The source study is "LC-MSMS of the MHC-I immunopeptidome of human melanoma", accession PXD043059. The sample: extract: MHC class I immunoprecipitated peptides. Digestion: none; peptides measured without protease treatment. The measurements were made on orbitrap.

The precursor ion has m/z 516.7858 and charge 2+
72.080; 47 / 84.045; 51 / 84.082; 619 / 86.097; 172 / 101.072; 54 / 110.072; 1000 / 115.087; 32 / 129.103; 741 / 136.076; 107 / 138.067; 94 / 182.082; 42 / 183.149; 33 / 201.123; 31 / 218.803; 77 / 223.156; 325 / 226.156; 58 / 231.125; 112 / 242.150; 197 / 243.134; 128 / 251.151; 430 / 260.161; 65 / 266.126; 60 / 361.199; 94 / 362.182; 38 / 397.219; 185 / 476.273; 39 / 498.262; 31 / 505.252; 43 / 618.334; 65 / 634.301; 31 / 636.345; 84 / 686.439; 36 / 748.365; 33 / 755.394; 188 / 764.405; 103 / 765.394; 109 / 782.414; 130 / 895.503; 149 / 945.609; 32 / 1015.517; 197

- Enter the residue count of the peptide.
  8 residues.

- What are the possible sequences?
  HLQEKHQL (confidence 99%)

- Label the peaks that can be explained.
  110.072	immonium H
84.082	immonium K-NH3
251.151	b2
223.156	a2
242.150	y2-H2O
755.394	b6-H2O
397.219	y3
86.097	immonium L/I
895.503	y7
782.414	y6
243.134	y2-NH3
765.394	y6-NH3
764.405	y6-H2O
361.199	b3-H2O
636.345	b5
260.161	y2
618.334	b5-H2O
266.126	internal HQ
101.072	immonium Q
84.045	immonium E-H2O
362.182	b3-NH3

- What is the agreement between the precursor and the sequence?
  Calculated m/z 516.7829 implies an error of +5.6 ppm.

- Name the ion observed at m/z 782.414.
  For m/z 782.414, the assignment is y6: the last 6 residues (QEKHQL), charge 1+.

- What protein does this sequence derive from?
  STE20-like serine/threonine-protein kinase (SLK, Q9H2G2), residues 1015 to 1022.

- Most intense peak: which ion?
  At m/z 110.072 the ion is immonium H, which denotes the immonium ion of histidine.